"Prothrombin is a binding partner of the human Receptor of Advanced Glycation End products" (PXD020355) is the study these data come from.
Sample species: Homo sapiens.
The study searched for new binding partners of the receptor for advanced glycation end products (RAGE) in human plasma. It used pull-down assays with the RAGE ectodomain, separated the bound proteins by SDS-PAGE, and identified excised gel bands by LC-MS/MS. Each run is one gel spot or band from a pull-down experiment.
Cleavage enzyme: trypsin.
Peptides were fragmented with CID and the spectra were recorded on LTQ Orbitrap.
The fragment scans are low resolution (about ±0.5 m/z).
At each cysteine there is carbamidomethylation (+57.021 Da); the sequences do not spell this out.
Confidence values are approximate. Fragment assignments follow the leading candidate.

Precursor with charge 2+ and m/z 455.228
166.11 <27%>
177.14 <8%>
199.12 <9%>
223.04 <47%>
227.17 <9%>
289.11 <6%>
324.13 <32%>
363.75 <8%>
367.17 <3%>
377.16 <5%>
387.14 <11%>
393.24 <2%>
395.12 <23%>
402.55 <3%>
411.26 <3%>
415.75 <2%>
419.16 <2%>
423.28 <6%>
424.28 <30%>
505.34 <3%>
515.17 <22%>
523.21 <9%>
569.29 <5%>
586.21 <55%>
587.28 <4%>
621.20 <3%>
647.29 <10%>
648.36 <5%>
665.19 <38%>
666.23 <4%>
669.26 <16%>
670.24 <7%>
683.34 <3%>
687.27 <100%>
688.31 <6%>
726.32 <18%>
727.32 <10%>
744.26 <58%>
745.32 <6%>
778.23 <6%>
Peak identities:
166.11  y1
223.04  y2
324.13  y3
395.12  y4
523.21  y5
683.34  y6
227.17  b2
387.14  b3
515.17  b4
586.21  b5
687.27  b6
744.26  b7
377.16  y4-H2O
778.23  y7-H2O
569.29  b5-NH3
669.26  b6-H2O
726.32  b7-H2O
199.12  a2
587.28  b5 isotope
688.31  b6 isotope
745.32  b7 isotope
Leading candidate: LICQATGF
Chance of being right: 99%
Mods: only the fixed ones
Elemental formula: C40H64N10O12S
Theoretical neutral mass: 908.4426 Da
Explained intensity: 75%
Order not shown by the fragments: none